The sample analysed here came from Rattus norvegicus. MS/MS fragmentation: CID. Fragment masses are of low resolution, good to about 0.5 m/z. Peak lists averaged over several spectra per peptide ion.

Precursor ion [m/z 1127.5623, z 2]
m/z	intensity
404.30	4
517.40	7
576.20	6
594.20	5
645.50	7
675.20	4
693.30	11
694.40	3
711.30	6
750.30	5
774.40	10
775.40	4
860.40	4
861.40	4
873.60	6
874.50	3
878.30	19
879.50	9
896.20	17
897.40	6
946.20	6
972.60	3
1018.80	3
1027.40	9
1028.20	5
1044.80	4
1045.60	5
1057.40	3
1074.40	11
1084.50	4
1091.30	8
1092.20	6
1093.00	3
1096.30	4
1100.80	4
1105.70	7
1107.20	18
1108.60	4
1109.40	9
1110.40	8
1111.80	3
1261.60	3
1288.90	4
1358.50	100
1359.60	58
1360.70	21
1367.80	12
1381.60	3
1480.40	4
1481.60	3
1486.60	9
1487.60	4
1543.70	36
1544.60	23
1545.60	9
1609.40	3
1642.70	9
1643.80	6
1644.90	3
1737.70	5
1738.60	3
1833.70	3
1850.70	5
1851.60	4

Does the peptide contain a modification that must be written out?
Yes. On the peptide: carbamidomethylation on C11.

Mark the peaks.
y4 404.30 | y5 +L 517.40 | y7 +GA 645.50 | y8 +E 774.40 | y9 +V 873.60 | y10 +V 972.60 | y12 +EC(cam) 1261.60 | y13 +P 1358.50 | y14 +Q 1486.60 | y15 +G 1543.70 | y16 +V 1642.70 | y18(2+) +TF 946.20 | y19(2+) +Y 1027.40 | b6 711.30 | b8 +GQ 896.20 | b12 1381.60 | b16 1737.70 | b17 +L 1850.70 | b5-H2O 594.20 | b6-H2O 693.30 | b7-H2O 750.30 | b8-H2O 878.30 | b17-NH3 1833.70 | b6-H2O+i 694.40 | y8+i 775.40 | y9+i 874.50 | y13+i 1359.60 | y14+i 1487.60 | y15+i 1544.60 | y16+i 1643.80 | b16+i 1738.60 | b17+i 1851.60

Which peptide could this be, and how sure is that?
TVYTFVGQPEC(cam)VVEGALSAAR, probability 0.99

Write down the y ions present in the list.
y4, y5, y7, y8, y9, y10, y12, y13, y14, y15, y16, y18 and y19.

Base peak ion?
Peak m/z 1358.50 -> y13: the last 13 residues (PECVVEGALSAAR), charge 1+.

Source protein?
Formimidoyltransferase-cyclodeaminase (Ftcd, O88618), residues 47 to 67.